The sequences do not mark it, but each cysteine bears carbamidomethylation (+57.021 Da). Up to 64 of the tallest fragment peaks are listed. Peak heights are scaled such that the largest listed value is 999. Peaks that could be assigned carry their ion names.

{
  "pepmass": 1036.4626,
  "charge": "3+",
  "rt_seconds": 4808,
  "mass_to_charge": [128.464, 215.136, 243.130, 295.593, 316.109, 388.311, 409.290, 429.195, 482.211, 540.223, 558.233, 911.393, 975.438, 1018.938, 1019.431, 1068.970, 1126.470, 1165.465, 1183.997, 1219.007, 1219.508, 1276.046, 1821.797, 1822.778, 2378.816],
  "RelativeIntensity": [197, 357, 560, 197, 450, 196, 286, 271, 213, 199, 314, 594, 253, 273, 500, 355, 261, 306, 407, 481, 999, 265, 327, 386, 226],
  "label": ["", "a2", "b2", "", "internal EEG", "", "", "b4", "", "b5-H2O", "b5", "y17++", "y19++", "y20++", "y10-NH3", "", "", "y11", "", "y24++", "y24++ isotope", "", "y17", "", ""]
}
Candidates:
1. IEEGEIADDVSGAPMDANKEDSAVEEGSSR (60%)
Precursor neutral mass: 3106.366 Da

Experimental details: Sample conditions: organism: Nicotiana benthamiana. Digestion: trypsin. Peptides were fragmented with HCD and the spectra were recorded on Orbitrap Exploris 480.